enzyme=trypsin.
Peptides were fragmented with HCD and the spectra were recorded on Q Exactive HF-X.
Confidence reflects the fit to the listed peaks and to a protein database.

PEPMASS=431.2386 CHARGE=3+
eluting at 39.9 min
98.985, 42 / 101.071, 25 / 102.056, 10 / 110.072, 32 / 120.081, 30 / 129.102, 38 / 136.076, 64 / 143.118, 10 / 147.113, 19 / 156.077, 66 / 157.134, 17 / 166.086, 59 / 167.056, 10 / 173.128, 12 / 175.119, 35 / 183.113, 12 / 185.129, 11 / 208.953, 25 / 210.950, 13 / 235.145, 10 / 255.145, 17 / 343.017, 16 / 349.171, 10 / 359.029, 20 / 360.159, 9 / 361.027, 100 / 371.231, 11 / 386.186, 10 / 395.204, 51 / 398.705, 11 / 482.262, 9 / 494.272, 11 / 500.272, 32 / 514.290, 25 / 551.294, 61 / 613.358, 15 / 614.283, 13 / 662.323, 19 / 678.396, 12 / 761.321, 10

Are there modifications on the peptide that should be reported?
Modifications to report: none.

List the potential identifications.
KELEIQGVGYR, confident

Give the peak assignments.
Imm-Q = 101.071, Imm-E = 102.056, Imm-Y = 136.076, y1 = 175.119, b3 = 371.231, y3 = 395.204, b4-H2O = 482.262, y4 = 494.272, b4 = 500.272, y5 = 551.294, b5 = 613.358, y6-NH3 = 662.323